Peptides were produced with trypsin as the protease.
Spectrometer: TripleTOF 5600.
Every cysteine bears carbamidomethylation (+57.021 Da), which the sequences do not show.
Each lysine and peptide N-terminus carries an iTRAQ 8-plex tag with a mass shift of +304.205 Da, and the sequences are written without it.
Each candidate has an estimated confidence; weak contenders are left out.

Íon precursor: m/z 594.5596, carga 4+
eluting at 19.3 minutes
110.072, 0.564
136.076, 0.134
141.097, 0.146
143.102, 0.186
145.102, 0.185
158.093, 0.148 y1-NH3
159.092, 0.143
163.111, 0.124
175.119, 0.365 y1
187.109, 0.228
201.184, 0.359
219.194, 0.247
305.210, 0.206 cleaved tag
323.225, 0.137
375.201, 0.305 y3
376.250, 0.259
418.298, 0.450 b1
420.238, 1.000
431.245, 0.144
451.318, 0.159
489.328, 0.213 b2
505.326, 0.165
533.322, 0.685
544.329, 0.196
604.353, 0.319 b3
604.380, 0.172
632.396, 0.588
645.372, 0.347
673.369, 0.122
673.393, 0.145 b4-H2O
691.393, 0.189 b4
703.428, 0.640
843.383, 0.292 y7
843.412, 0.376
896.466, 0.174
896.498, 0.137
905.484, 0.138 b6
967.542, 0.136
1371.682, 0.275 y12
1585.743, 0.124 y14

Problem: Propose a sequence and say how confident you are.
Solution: LAN[Deamidated]SVDVGSLRDPQQDAER - 98%

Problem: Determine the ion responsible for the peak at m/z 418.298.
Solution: m/z 418.298 is b1: the first residue (L), charge 1+.

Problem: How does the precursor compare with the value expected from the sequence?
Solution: Expected m/z 594.5581; deviation +2.6 ppm.

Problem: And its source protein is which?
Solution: quinol--cytochrome-c reductase (Ahy_B06g084479, A0A444YS04), residues 235 to 253; the same sequence is also encoded elsewhere (other genes: 2).